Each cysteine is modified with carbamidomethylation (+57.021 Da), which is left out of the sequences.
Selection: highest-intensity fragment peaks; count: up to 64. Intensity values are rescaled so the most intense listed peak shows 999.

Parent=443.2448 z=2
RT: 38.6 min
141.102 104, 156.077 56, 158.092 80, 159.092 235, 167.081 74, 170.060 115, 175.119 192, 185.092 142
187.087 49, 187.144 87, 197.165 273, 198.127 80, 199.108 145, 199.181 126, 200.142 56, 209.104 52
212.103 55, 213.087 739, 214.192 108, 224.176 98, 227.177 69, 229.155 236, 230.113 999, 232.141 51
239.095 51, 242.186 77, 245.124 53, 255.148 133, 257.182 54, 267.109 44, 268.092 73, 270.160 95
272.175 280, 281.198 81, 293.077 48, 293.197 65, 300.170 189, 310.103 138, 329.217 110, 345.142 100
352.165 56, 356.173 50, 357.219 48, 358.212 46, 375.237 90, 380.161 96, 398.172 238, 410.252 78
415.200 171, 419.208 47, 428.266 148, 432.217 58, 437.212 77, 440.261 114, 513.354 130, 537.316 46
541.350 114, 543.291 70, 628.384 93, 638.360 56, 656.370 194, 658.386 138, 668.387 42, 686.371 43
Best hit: KIWLDPN (0.80)
Measured neutral mass: 884.475 Da
Peak identities:
141.102 104 [?], 156.077 56 [?], 158.092 80 [?], 159.092 235 [imm. W], 167.081 74 [?], 170.060 115 [?], 175.119 192 [?], 185.092 142 [?]
187.087 49 [?], 187.144 87 [?], 197.165 273 [?], 198.127 80 [?], 199.108 145 [?], 199.181 126 [?], 200.142 56 [?], 209.104 52 [?]
212.103 55 [y(2)-H2O+], 213.087 739 [y(2)-NH3+], 214.192 108 [a(2)+], 224.176 98 [b(2)-H2O+], 227.177 69 [?], 229.155 236 [?], 230.113 999 [y(2)+], 232.141 51 [?]
239.095 51 [?], 242.186 77 [b(2)+], 245.124 53 [?], 255.148 133 [?], 257.182 54 [?], 267.109 44 [?], 268.092 73 [?], 270.160 95 [?]
272.175 280 [?], 281.198 81 [?], 293.077 48 [?], 293.197 65 [?], 300.170 189 [?], 310.103 138 [?], 329.217 110 [?], 345.142 100 [y(3)+]
352.165 56 [?], 356.173 50 [?], 357.219 48 [?], 358.212 46 [?], 375.237 90 [?], 380.161 96 [?], 398.172 238 [?], 410.252 78 [b(3)-H2O+]
415.200 171 [internal WLD], 419.208 47 [?], 428.266 148 [b(3)+], 432.217 58 [?], 437.212 77 [?], 440.261 114 [?], 513.354 130 [a(4)+], 537.316 46 [?]
541.350 114 [b(4)+], 543.291 70 [?], 628.384 93 [a(5)+], 638.360 56 [b(5)-H2O+], 656.370 194 [b(5)+], 658.386 138 [?], 668.387 42 [?], 686.371 43 [?]

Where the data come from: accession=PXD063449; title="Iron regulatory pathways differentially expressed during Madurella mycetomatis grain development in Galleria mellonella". Source species: Madurella mycetomatis. Sample details: strain: MM55; material: mycelia; treatment: iron limitation; time: 7 days; medium: iron-deplete yeast nitrogen base with glucose and glutamine, pH 6.5; extract: SDS lysate, FASP tryptic digest. Digestion: trypsin. Fragmentation by HCD; spectra measured on Q Exactive.